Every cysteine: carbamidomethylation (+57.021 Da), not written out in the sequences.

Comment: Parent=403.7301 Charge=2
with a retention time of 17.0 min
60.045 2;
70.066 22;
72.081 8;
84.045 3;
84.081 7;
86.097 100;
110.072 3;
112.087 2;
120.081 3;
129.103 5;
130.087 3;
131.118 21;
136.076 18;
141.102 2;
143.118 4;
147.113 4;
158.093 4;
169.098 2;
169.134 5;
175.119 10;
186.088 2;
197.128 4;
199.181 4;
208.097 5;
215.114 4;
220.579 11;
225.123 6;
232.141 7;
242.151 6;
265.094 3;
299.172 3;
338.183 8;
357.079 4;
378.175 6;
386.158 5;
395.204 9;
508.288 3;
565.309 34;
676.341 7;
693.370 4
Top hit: LQGIYGR
Estimated confidence: very high, 99%
Mods: none | Molecular formula: C36H59N11O10 | Intensity explained: 63% | Bond coverage: 6 of 6 | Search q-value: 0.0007 | Organism: Plasmodium falciparum | Observed mass: 805.446 Da | Order taken from the database: none
Interpreted peaks:
Q-NH3 immonium: 84.045
L/I immonium: 86.097
R-NH3 immonium: 112.087
Y immonium: 136.076
y1-NH3: 158.093
y1: 175.119
int. QG: 186.088
y2-NH3: 215.114
b2-NH3: 225.123
y2: 232.141
b2: 242.151
b3: 299.172
y3-NH3: 378.175
y3: 395.204
y4: 508.288
y5: 565.309
y6-NH3: 676.341
y6: 693.370

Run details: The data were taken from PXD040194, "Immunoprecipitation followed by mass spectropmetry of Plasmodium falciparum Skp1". Organism: Plasmodium falciparum 3D7. Proteolysis was carried out with trypsin. Spectra were acquired by HCD fragmentation; the instrument was Q Exactive HF.